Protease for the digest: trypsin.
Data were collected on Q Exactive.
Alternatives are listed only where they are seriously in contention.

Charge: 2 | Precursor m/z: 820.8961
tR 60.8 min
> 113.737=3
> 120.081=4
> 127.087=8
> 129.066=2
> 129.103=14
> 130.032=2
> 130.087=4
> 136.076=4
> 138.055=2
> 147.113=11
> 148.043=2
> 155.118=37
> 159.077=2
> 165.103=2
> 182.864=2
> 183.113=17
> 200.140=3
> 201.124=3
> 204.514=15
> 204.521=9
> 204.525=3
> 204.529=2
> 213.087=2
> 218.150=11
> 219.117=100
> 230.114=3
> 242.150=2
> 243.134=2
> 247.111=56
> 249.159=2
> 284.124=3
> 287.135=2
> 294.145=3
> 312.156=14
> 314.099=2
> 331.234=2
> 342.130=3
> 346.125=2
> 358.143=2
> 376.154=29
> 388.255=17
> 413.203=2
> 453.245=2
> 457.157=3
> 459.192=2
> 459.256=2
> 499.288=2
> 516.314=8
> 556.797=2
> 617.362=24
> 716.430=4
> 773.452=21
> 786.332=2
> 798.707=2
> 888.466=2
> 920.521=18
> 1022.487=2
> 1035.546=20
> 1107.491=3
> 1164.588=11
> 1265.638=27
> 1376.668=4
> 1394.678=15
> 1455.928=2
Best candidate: M[+15.9949]VETEDFGVTQGLAK, 99%
PTMs: oxidation on M1
Elemental formula: C70H113N17O26S
Intensity explained: 77%
Bond coverage: 13 of 14
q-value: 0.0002
Observed mass: 1639.778 Da
Labelled peaks: 120.081 -> immonium F, 129.103 -> y1-H2O, 130.087 -> y1-NH3, 147.113 -> y1, 183.113 -> b2-CH4SO, 200.140 -> y2-H2O, 201.124 -> y2-NH3, 218.150 -> y2, 219.117 -> a2, 230.114 -> int. TQ, 242.150 -> int. GLA, 247.111 -> b2, 287.135 -> int. TQG, 312.156 -> b3-CH4SO, 331.234 -> y3, 346.125 -> int. TED, 358.143 -> b3-H2O, 376.154 -> b3, 388.255 -> y4, 413.203 -> b4-CH4SO, 459.192 -> b4-H2O, 499.288 -> y5-NH3, 516.314 -> y5, 617.362 -> y6, 716.430 -> y7, 773.452 -> y8, 920.521 -> y9, 1035.546 -> y10, 1164.588 -> y11, 1265.638 -> y12, 1376.668 -> y13-H2O, 1394.678 -> y13